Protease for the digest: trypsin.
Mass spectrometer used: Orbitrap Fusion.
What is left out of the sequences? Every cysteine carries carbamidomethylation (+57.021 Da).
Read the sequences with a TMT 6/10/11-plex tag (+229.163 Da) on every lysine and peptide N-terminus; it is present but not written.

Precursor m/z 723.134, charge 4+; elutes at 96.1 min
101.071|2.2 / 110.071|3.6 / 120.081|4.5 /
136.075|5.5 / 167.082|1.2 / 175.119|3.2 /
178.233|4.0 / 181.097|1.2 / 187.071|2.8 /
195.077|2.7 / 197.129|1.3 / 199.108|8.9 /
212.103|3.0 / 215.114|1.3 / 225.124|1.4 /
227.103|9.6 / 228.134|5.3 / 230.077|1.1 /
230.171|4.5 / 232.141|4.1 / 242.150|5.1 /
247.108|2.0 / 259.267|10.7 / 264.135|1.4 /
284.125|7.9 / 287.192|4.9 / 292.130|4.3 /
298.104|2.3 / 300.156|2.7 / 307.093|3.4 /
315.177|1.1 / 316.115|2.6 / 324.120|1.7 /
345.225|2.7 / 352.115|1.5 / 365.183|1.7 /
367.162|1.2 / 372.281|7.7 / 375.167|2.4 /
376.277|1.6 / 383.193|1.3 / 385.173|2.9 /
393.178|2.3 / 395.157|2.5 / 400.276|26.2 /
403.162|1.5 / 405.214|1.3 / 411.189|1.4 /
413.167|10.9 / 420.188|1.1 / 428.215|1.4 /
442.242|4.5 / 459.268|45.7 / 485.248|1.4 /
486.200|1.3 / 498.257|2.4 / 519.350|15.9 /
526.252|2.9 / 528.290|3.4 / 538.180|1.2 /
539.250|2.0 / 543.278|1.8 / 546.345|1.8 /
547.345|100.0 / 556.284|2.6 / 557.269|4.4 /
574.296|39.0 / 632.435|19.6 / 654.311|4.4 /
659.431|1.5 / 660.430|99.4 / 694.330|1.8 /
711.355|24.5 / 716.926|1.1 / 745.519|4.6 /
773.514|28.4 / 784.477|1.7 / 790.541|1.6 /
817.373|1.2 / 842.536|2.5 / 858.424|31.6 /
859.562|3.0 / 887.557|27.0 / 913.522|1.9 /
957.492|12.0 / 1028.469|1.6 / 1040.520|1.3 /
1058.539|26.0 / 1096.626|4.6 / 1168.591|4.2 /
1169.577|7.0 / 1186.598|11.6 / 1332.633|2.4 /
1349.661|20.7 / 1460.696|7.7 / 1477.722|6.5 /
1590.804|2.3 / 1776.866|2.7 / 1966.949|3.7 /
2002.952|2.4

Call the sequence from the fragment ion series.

The precursor at m/z 723.134 with charge 4+ has a neutral mass of 2888.507 Da.

Series: y; read from: C-terminus; start: water plus a proton (19.018):
y1 175.119: +156.101 = R
y2 232.141: +57.022 = G
y3 345.225: +113.084 = L/I
y4 459.268: +114.043 = N
y5 574.296: +115.028 = perhaps D
y6 711.355: +137.059 = H
y7 858.424: +147.069 = F
y8 957.492: +99.068 = V
y9 1058.539: +101.047 = T
y10 1186.598: +128.059 = Q
y11 1349.661: +163.063 = Y
y12 1477.722: +128.061 = Q
y13 1590.804: +113.082 = L/I
y? 1776.866: +186.062 = a gap consistent with W, or A + D, or E + G
y? 2002.952: +226.086 = a gap consistent with E + P
From the last y ion to the whole peptide (MH+): 886.56 = an open gap

The b ions, taken from the N-terminus, build up from a proton (1.007):
b1 287.192: +286.185 = G with the terminal +229.16
b2 400.276: +113.084 = L/I
b3 547.345: +147.069 = F
b4 660.430: +113.085 = L/I
b5 773.514: +113.084 = L/I
b6 887.557: +114.043 = N

Putting the steps together: GLFLLN{226.086}{186.062}LQYQTVFH{115.028}NLGR. This is not a full sequence. I and L are not distinguished.

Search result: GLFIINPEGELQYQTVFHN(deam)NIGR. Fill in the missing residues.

- PE: calculated 226.095, observed 226.086
- GE: calculated 186.064, observed 186.062
- N(deam): calculated 115.027, observed 115.028
Its calculated mass is 2888.502 Da, and the precursor gives 2888.507.

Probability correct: 0.98
Annotation: 547.345 b3; 660.430 b4; 459.268 y4; 574.296 y5; 858.424 y7; 773.514 b5; 887.557 b6; 400.276 b2; 1058.539 y9; 711.355 y6; 1349.661 y11; 632.435 a4; 519.350 a3; 957.492 y8; 1186.598 y10; 413.167 PEGE internal; 227.103 PE internal; 199.108 PE-CO internal; 284.125 PEG internal; 1460.696 y12-NH3; 372.281 a2; 1169.577 y10-NH3; 1477.722 y12; 136.075 imm. Y; 228.134 IN internal; 242.150 LQ internal; 287.192 b1; 1096.626 b8-NH3; 745.519 a5; 442.242 y4-NH3; 120.081 imm. F; 230.171 tag ion; 557.269 y5-NH3; 654.311 PEGELQ internal; 292.130 QY internal; 1168.591 y10-H2O; 232.141 y2; 110.071 imm. H; 175.119 y1; 212.103 NP internal; 859.562 a6; 526.252 PEGEL internal; 187.071 EG internal; 1776.866 y15; 300.156 GEL internal; 345.225 y3; 316.115 EGE internal; 1332.633 y11-NH3; 375.167 YQT-H2O internal; 2002.952 y17; 393.178 YQT internal; 298.104 EGE-H2O internal; 1590.804 y13; 101.071 imm. Q; 694.330 y6-NH3; 428.215 GELQ internal; 485.248 TVFH internal; 264.135 QY-CO internal; 1040.520 y9-H2O; 215.114 y2-NH3; 405.214 LQY internal; 420.188 QYQ internal; 230.077 N(deam)N internal